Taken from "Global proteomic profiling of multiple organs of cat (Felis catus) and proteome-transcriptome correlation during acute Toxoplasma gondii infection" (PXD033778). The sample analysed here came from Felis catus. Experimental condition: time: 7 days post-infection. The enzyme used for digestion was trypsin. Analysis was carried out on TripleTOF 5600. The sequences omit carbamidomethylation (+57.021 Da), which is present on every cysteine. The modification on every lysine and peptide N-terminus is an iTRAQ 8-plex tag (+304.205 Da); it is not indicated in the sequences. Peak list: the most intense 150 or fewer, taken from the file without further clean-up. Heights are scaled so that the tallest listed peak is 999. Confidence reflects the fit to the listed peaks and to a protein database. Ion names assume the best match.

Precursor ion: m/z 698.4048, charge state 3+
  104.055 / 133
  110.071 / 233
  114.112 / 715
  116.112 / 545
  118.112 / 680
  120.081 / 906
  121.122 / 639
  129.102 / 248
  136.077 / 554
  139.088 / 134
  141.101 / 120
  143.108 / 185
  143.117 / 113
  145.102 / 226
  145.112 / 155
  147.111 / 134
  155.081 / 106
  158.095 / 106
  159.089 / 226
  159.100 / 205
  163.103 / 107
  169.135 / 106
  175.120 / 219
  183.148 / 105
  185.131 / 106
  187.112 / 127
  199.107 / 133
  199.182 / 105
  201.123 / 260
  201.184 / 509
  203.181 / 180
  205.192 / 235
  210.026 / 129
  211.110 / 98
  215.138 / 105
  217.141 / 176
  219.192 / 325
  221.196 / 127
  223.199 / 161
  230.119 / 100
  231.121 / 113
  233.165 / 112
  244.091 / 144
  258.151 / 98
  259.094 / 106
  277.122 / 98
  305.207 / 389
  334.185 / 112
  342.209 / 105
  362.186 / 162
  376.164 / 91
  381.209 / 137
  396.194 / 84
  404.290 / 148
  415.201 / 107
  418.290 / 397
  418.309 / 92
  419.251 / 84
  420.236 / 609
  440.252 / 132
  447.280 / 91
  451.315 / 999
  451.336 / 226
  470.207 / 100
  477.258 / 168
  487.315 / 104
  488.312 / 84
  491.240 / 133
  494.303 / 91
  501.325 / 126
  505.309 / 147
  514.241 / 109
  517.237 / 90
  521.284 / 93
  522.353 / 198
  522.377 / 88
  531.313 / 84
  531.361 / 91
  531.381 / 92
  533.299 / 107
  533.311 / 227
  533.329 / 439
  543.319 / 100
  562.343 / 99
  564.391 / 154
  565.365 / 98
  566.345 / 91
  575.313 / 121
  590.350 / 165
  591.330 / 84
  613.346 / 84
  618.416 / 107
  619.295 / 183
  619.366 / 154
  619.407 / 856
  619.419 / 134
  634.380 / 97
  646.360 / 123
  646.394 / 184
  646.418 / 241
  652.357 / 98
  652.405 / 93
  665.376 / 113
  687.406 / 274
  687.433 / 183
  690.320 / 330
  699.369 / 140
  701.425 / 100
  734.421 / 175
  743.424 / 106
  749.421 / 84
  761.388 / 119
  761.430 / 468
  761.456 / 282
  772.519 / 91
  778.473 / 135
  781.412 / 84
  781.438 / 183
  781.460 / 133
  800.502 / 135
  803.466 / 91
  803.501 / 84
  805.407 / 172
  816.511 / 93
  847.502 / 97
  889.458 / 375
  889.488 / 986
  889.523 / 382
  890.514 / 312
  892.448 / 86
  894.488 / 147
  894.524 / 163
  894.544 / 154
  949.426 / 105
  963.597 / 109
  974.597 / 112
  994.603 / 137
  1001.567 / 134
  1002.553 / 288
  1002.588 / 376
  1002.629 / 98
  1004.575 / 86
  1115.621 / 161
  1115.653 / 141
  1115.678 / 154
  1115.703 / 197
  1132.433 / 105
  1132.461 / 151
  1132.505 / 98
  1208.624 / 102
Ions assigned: y1 +K = 451.315, y2 +A = 522.353, y3 +P = 619.407, y4 +D = 734.421, y5 +L = 847.502, b1 +D = 420.236, b2 +L = 533.329, b3 +L = 646.394, b4 +D = 761.430, b5 +Q = 889.488, b6 +I = 1002.588, b7 +L = 1115.653, b4-18 = 743.424, a3 = 618.416, M immonium = 104.055, reporter ion = 114.112, reporter ion = 116.112, reporter ion = 118.112, reporter ion = 121.122
Peptide candidates:
1) DLLDQILMLDPAK: 99%
Elemental formula: C80[13C]14H161N21[15N]2O27S
Calculated mass: 2092.2063 Da
Precursor mass error: -6.6 ppm
Backbone bonds with an ion: 12 of 12
Source protein: Serine/threonine-protein kinase PRP4 homolog (PPIG, A0ABI8A5A9)
Protein positions: 1072-1084
Measured neutral mass: 2092.193 Da
Order not fixed by the main ion series: none